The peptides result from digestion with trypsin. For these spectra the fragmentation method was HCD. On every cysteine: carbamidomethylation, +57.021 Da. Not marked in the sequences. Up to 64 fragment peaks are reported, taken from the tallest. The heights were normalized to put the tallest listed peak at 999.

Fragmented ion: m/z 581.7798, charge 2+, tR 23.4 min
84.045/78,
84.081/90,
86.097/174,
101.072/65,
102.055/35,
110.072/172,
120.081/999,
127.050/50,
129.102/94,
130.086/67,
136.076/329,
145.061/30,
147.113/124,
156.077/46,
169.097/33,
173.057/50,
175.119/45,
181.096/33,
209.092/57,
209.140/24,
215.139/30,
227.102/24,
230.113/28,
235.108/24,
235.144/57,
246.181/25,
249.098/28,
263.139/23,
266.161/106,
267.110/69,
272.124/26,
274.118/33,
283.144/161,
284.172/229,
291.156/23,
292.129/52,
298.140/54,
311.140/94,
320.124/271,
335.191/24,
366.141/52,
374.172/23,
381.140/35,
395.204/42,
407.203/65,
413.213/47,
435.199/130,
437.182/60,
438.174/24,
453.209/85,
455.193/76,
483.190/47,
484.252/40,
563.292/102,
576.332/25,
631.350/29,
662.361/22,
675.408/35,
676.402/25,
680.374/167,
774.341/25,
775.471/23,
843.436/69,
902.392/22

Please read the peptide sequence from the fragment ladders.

A neutral mass of 1161.545 Da follows from the precursor at m/z 581.7798 with charge 2+.

y series, reading in from the C-terminus, initial value water plus a proton (19.018):
y1 147.113: +128.095 = K
y2 284.172: +137.059 = H
y3 413.213: +129.041 = E
y4 484.252: +71.039 = A
y6 680.374: +196.122 = possibly P + V
y7 843.436: +163.062 = Y
Taking the last y ion from MH+ leaves 319.12 = residues not identified by this step

b ladder as read from the N-terminus, with a proton (1.007) as the base:
b2 173.057: +172.050 = possibly D + G
b3 320.124: +147.067 = F
b4 483.190: +163.066 = Y

So far the sequence reads [172.050]FY[196.122]AEHK, with masses in place of the unread parts.

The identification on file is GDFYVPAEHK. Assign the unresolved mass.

172.050 = GD (calculated 172.048)
196.122 = VP (calculated 196.121)
The peptide's calculated mass is 1161.545 Da.

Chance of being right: 0.99
Fragment assignments:
mz,ion
120.081,imm F
136.076,imm Y
320.124,b3+
284.172,y2+
110.072,imm H
680.374,y6+
283.144,int(FY-CO)
435.199,int(PAEH)
147.113,y1+
266.161,y2-H2O+
563.292,y5-H2O+
311.140,int(FY)
129.102,y1-H2O+
84.081,imm K-NH3
84.045,imm E-H2O
455.193,a4+
843.436,y7+
267.110,int(EH)
130.086,y1-NH3+
235.144,int(YV-CO)
298.140,int(PAE)
292.129,a3+
173.057,b2+
413.213,y3+
483.190,b4+
395.204,y3-H2O+
484.252,y4+
102.055,imm E
169.097,int(PA)
145.061,a2+
249.098,int(EH-H2O)
291.156,y5++
263.139,int(YV)
662.361,y6-H2O+